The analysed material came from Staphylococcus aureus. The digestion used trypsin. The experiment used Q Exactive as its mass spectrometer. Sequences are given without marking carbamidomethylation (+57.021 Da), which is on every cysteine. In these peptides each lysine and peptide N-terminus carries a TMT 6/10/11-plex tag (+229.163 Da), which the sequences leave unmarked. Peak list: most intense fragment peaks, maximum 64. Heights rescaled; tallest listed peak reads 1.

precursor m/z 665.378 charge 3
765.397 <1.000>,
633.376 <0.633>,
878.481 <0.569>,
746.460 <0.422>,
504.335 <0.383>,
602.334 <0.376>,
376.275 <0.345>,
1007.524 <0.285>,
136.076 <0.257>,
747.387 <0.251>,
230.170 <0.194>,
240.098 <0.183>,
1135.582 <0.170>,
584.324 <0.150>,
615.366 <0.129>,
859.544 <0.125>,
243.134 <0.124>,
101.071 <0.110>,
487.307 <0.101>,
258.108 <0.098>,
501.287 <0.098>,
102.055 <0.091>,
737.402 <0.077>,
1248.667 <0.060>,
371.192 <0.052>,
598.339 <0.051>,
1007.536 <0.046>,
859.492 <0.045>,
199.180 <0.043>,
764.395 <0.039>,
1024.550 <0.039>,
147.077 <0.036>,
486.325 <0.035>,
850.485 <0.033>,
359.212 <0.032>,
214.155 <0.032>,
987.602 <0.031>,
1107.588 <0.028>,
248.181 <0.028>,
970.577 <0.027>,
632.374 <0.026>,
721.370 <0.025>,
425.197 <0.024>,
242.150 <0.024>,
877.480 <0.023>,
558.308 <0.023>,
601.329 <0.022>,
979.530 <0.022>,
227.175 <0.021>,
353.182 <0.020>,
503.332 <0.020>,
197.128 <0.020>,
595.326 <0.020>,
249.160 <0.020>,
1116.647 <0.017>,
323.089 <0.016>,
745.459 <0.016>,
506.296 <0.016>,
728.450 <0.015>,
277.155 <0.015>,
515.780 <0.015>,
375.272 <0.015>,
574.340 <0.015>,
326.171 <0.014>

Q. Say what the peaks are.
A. y1 +K = 376.275; y2 +Q = 504.335; y3 +E = 633.376; y4 +I = 746.460; y5 +L = 859.544; y6 +Q = 987.602; y7 +E = 1116.647; y8^2+ +I = 615.366; b1 +E = 359.212; b3 +AA = 501.287; b4 +T = 602.334; b5 +Y = 765.397; b6 +I = 878.481; b7 +E = 1007.524; b8 +Q = 1135.582; b9 +L = 1248.667; y2-H2O = 486.325; y2-NH3 = 487.307; y4-H2O = 728.450; y6-NH3 = 970.577; b4-H2O = 584.324; b5-H2O = 747.387; a4 = 574.340; a5 = 737.402; a6 = 850.485; a7 = 979.530; a8 = 1107.588; internal-LI-CO = 199.180; internal-QL-CO = 214.155; internal-LI = 227.175; internal-EQ-H2O = 240.098; internal-QL = 242.150; internal-IE = 243.134; internal-YI-CO = 249.160; internal-EQ = 258.108; internal-YI = 277.155; internal-IEQ-H2O = 353.182; internal-IEQ = 371.192; imm Q = 101.071; imm E = 102.055; imm Y = 136.076; tag ion = 230.170

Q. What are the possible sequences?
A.
1) EAATYIEQLIEQK | firm

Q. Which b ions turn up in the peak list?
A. b1, b3, b4, b5, b6, b7, b8 and b9.

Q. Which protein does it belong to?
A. Segregation and condensation protein B (scpB, P60218), residues 63 to 75.

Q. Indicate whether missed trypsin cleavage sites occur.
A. Missed sites: 0.

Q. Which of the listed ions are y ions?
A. y1, y2, y3, y4, y5, y6, y7 and y8.